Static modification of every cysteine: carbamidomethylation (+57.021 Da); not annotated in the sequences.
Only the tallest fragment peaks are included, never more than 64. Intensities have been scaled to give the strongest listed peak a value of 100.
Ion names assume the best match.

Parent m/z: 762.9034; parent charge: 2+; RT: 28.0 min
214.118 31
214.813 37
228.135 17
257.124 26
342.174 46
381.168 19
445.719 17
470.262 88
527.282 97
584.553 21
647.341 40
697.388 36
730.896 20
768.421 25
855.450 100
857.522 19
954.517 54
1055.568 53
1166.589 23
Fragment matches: 855.450 [y_8] | 527.282 [y_5] | 470.262 [y_4] | 954.517 [y_9] | 1055.568 [b_10] | 342.174 [b_3] | 647.341 [y_12-H2O^2] | 697.388 [y_6] | 214.118 [b_2] | 257.124 [int. QQ] | 768.421 [y_7] | 1166.589 [y_11-NH3] | 228.135 [int. VQ]
ID: NVQQTVSAK(+42.01)GPPEK
Confidence in the match: 99%
Theoretical neutral mass: 1523.7944 Da | Precursor error: -1.4 ppm | Share of listed intensity explained: 83% | Backbone bonds with an ion: 8 of 13 | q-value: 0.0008 | Protein match: Mediator of RNA polymerase II transcription subunit 6 (MED6, O75586) | Protein positions: 228-241 | Measured neutral mass: 1523.792 Da | Order not shown by the fragments: N1-V2, Q4-T5, P11-K14

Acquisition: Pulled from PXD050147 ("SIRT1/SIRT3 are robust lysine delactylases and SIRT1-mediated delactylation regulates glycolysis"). The biological material was derived from Homo sapiens. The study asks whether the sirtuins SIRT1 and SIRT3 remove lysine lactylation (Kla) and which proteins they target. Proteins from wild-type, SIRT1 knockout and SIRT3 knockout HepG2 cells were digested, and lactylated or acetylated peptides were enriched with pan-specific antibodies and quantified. Sample conditions: strain: HepG2; material: cells; health: hepatoblastoma; genotype: wild type; extract: lysine acetylation peptide enrichment (pan anti-Kac). Digestion: trypsin. Recorded with HCD fragmentation (instrument: Q Exactive HF).